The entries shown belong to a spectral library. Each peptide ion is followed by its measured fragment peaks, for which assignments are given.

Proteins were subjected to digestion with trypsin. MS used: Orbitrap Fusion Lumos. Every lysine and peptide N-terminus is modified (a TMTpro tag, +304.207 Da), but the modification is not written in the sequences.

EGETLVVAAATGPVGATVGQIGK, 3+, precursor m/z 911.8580
226.8127 190
226.8290 222
388.2859 70
408.2232 91
408.7232 198
417.7290 268
434.2552 72 b1
451.3189 423 y1
465.2436 77
467.2621 833
497.2588 69
505.3297 118
508.3391 999 y2
516.7961 814
552.3149 646
587.8336 306
620.3183 119 b3
621.4227 437 y3
623.3521 71
665.8986 70 y11++
693.3797 137
721.3658 275 b4
749.4667 165
750.4568 79
806.5039 706 y5
834.4495 561 b5
905.5787 204 y6
933.5183 774 b6
1006.6185 179 y7
1032.5853 460 b7
1103.6217 279 b8
1134.6780 172 y9
1140.5890 76
1161.5942 181
1174.6569 290 b9
1245.7003 176 b10
1330.7982 190 y11
1346.7439 94 b11
1385.7596 69 b12-H2O
1387.8029 86
Probability: 0.99

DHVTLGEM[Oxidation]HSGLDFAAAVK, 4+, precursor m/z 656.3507
120.0807 88 immonium F
136.0758 116
206.4586 47
226.8099 179
226.8254 999
279.1525 58 b2++
305.2151 66 tag ion
328.6875 104 b3++
332.8400 55
337.2142 126
370.2057 52 b4-H2O++
379.2106 87 b4++
388.2875 69
394.2565 52
432.7397 60
451.3185 572 y1
508.3405 137
522.3567 65
550.3870 181 y2
557.2996 85 b2
571.6122 235 b13+++
606.3726 62
611.3056 98
621.4213 79 y3
641.2563 49
736.4180 79
745.2756 70
799.3983 50 b12++
822.0795 47
824.9110 68
856.9125 261 b13++
864.4661 100
921.4871 89
930.4499 70 b14++
934.4669 62
965.9688 67 b15++
1247.8059 47
1483.4434 53
1754.2925 56
2282.2700 60
Probability: 0.99